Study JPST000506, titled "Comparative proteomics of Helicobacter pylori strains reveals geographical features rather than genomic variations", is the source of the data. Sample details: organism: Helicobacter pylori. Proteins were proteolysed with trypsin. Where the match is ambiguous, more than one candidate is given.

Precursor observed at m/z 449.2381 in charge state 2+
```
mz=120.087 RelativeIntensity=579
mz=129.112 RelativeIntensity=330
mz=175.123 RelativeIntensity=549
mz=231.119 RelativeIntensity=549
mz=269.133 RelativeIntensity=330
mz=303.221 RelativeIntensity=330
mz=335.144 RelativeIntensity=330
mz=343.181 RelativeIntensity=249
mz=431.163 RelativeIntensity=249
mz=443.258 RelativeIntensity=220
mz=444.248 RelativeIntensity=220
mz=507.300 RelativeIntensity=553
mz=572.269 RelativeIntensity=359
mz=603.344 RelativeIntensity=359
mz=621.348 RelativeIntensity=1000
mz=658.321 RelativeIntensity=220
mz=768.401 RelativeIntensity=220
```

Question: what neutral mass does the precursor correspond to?
The value is 896.462 Da, the product of (m/z − 1.00728) and 2.

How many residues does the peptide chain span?
The peptide is 7 residues long.

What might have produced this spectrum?
EFNGFKR, 98%

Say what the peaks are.
  129.112 imm(R)
  431.163 b4-NH3
  507.300 y4
  621.348 y5
  768.401 y6